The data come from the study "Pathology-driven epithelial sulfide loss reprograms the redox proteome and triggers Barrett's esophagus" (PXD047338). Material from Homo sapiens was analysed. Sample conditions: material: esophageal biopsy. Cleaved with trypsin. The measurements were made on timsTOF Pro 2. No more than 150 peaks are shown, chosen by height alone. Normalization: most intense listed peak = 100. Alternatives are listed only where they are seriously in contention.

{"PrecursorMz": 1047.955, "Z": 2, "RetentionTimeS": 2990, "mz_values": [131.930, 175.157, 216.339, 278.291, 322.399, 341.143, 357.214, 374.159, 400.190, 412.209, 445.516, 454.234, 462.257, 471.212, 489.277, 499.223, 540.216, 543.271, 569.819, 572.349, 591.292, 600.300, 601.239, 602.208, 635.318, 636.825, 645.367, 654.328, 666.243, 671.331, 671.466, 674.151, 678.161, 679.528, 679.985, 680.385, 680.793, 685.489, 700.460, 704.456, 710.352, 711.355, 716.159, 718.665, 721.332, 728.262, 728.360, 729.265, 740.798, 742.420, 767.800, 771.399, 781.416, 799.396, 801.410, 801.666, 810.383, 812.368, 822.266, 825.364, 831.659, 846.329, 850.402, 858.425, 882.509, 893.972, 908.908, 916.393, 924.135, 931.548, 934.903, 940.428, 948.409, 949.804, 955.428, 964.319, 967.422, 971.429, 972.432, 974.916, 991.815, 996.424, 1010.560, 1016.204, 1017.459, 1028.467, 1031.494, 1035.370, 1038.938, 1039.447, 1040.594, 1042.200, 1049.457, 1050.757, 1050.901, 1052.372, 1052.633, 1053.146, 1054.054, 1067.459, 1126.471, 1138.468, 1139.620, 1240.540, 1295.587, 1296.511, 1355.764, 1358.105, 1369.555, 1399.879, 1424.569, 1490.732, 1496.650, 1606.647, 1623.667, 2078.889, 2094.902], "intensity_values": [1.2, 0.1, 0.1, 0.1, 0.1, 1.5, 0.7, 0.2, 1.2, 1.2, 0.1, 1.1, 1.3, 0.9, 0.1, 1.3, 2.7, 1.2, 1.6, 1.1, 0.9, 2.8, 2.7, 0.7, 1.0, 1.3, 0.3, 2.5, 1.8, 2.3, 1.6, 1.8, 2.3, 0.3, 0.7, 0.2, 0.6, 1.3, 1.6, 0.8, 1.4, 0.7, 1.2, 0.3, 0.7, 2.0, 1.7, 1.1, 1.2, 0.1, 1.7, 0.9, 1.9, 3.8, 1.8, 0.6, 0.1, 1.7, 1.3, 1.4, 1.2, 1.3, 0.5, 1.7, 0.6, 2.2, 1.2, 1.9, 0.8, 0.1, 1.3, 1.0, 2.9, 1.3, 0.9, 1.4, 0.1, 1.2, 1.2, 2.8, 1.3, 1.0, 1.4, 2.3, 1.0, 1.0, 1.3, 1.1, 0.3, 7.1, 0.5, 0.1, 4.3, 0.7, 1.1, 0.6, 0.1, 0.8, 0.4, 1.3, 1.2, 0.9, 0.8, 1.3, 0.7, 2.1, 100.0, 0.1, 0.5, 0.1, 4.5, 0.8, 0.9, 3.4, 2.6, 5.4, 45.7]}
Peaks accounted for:
mz,ion
341.143,b4-H2O
357.214,y3-H2O
454.234,b5-H2O
462.257,y4
591.292,y5
600.300,b6
671.331,b7
710.352,b8-H2O
711.355,b8-H2O+i
728.360,b8
771.399,a9
799.396,b9
971.429,b11
972.432,b11+i
1028.467,b12
1038.938,precursor-H2O²⁺
1039.447,precursor-NH3²⁺
1067.459,y8
1296.511,y11
1424.569,y13
1606.647,y15-NH3
1623.667,y15
2094.902,precursor
Interpretation: AEASIQAGAGDGEW[+31.9898]EESEVK (25%); else other (75%)
Neutral mass: 2093.895 Da